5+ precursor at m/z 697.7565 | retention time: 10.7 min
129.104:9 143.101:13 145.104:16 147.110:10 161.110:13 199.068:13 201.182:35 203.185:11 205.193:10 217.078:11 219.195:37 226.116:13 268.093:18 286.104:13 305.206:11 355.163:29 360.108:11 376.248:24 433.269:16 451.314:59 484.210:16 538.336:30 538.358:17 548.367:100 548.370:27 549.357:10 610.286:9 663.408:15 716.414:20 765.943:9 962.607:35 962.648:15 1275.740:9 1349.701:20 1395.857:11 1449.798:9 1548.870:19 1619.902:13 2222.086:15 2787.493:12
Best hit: [iTRAQ8plex]-AGPK[iTRAQ8plex]PESSSVAQDDEDVDETGVDPK[iTRAQ8plex] (prob. 0.90)
Error: -4.6 ppm | Matched intensity: 33% | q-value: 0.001 | Residues whose order the peaks leave open: P3-K4, P5-S7, Q12-D16, V17-D23
Peak assignments:
129.104 9 n/a
143.101 13 n/a
145.104 16 n/a
147.110 10 n/a
161.110 13 n/a
199.068 13 n/a
201.182 35 n/a
203.185 11 n/a
205.193 10 n/a
217.078 11 n/a
219.195 37 n/a
226.116 13 n/a
268.093 18 n/a
286.104 13 n/a
305.206 11 n/a
355.163 29 n/a
360.108 11 n/a
376.248 24 b(1)
433.269 16 b(2)
451.314 59 y(1)
484.210 16 n/a
538.336 30 n/a
538.358 17 n/a
548.367 100 n/a
548.370 27 y(2)
549.357 10 n/a
610.286 9 n/a
663.408 15 n/a
716.414 20 b(9)-H2O++
765.943 9 b(10)-H2O++
962.607 35 b(4)
962.648 15 n/a
1275.740 9 b(7)
1349.701 20 n/a
1395.857 11 n/a
1449.798 9 b(9)
1548.870 19 b(10)
1619.902 13 b(11)
2222.086 15 b(16)
2787.493 12 n/a

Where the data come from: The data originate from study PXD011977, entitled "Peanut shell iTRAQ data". The specimen is from Arachis hypogaea. Sample conditions: run type: fraction series; material: shell; extract: high-pH reversed-phase peptide fraction; itraq channels: mixed treatment conditions. Digestion of the proteins employed trypsin. Recorded on TripleTOF 5600.